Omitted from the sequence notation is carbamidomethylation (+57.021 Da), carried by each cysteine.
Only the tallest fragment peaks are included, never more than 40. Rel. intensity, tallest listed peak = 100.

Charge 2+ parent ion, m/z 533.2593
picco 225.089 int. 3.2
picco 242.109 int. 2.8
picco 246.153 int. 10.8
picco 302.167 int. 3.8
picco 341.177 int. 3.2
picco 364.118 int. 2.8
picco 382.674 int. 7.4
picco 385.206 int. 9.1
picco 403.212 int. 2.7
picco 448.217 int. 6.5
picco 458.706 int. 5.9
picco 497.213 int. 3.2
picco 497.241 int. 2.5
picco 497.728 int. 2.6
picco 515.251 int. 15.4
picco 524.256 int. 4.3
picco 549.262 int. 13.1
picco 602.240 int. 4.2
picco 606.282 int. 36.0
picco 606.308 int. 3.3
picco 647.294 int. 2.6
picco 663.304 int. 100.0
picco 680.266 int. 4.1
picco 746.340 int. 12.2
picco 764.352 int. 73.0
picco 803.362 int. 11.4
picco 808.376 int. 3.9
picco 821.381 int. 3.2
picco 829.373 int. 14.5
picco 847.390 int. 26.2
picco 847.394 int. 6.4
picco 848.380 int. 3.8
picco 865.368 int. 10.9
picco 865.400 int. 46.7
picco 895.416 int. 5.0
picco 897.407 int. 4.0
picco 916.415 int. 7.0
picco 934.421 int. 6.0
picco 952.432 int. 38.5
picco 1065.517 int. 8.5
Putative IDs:
- LSTTGGTSDAR | almost certain, 99%
PTMs: none | Elemental formula: C41H72N14O19 | Error: -5.4 ppm | Share of listed intensity explained: 75% | From protein: Succinyl-diaminopimelate desuccinylase (dapE, B8GYE7) | Position in protein: 327-337 | Observed mass: 1064.504 Da | Residues whose order the peaks leave open: S8-D9, A10-R11
Peak annotations:
y2 246.153
y4 448.217
y5 549.262
y6 606.282
y7 663.304
y8 764.352
y9 865.400
y10 952.432
b3 302.167
y8-H2O 746.340
y9-H2O 847.390
y9-NH3 848.380
y10-H2O 934.421
b4-H2O 385.206
precursor-H2O 2+ 524.256
precursor 1065.517

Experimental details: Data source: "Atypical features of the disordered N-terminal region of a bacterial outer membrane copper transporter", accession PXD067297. Source species: Caulobacter vibrioides NA1000. The sample: strain: NA1000; medium: PYE. For digestion, trypsin was used. Source instrument: timsTOF Pro.